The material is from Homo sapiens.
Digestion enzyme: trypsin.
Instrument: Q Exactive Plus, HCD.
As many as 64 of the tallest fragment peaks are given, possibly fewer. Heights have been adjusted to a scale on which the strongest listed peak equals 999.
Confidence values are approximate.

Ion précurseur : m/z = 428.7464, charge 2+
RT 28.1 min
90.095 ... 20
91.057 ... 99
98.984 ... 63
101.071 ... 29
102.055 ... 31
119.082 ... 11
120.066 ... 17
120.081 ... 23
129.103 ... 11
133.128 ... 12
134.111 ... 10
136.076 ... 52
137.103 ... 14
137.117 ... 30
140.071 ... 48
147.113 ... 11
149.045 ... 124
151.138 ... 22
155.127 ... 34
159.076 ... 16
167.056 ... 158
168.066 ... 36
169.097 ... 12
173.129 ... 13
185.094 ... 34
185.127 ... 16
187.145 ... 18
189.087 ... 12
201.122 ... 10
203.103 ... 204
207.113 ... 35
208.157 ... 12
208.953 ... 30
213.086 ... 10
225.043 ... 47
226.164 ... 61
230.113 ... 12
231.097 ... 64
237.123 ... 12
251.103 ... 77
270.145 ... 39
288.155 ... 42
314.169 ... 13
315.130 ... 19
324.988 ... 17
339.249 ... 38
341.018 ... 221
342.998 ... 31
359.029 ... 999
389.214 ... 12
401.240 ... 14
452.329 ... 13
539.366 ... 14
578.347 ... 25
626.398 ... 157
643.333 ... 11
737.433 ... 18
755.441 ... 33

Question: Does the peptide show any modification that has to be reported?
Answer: Yes. Reportable: a heavy SILAC label on K8.

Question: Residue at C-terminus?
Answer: Lysine, K.

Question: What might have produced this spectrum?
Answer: TESSLLAK(+8.01) (high, 99%)

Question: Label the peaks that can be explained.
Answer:
imm. E 102.06
y1-H2O 137.12
y1 155.13
a2 203.10
b2-H2O 213.09
y2 226.16
b2 231.10
y3 339.25
y4 452.33
y5 539.37
y6 626.40
y7-H2O 737.43
y7 755.44

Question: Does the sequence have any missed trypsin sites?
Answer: Missed sites: 0.

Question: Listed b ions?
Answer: b2.

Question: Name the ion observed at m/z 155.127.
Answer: Ion: y1. m/z: 155.127. Corresponds to the last residue (K), charge 1+.